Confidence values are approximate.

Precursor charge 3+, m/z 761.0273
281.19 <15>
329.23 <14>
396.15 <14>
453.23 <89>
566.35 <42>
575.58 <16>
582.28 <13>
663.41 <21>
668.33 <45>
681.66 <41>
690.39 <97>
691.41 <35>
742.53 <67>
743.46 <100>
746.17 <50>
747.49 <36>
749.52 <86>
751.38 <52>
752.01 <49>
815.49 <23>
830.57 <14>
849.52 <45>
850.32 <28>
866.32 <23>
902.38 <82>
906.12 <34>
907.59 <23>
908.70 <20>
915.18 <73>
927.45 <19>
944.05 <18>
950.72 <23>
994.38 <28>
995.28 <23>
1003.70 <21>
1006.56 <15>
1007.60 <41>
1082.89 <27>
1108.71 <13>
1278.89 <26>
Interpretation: FQSDSSSYPTVDSNSLLGQSR(+6.02), 90%
Calculated monoisotopic mass: 2280.0602 Da; Error: -0.0 ppm; Share of listed intensity explained: 44%; Backbone bonds with an ion: 7 of 20; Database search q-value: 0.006; Source protein: Serine/arginine repetitive matrix protein 2 (SRRM2, Q9UQ35); Species: Homo sapiens; Precursor neutral mass: 2280.060 Da; Order not fixed by the main ion series: F1-Q2, S3-S6, S7-Y8, P9-L16, S20-R21
Identified fragments:
281.19 <15> [none]
329.23 <14> [none]
396.15 <14> [y3]
453.23 <89> [y4]
566.35 <42> [y5]
575.58 <16> [none]
582.28 <13> [y11-H2O^2]
663.41 <21> [none]
668.33 <45> [none]
681.66 <41> [none]
690.39 <97> [y13^2]
691.41 <35> [none]
742.53 <67> [none]
743.46 <100> [none]
746.17 <50> [none]
747.49 <36> [none]
749.52 <86> [b14-H2O^2 or y7-NH3]
751.38 <52> [none]
752.01 <49> [none]
815.49 <23> [y15^2]
830.57 <14> [none]
849.52 <45> [b16-H2O^2]
850.32 <28> [none]
866.32 <23> [none]
902.38 <82> [b8 or y17^2]
906.12 <34> [b17-H2O^2]
907.59 <23> [none]
908.70 <20> [none]
915.18 <73> [b17^2]
927.45 <19> [none]
944.05 <18> [none]
950.72 <23> [none]
994.38 <28> [none]
995.28 <23> [none]
1003.70 <21> [y19^2]
1006.56 <15> [none]
1007.60 <41> [b19^2]
1082.89 <27> [none]
1108.71 <13> [none]
1278.89 <26> [none]

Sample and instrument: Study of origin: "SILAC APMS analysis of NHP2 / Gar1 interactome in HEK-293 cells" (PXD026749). Sample from Homo sapiens. Recorded for this sample: strain: HEK293 Flp-In T-REx; material: GFP-Trap immunoprecipitate from whole-cell extract; treatment: doxycycline induction of GFP-tagged bait; time: 3 h induction; extract: SDS-PAGE gel slices, in-gel trypsin digest; mixed silac conditions: parental control cells (light), GFP-NHP2 (medium), GFP-GAR1 (heavy). Protease used: trypsin. The data come from LTQ Orbitrap Elite. Fragment m/z values are accurate only to about 0.5.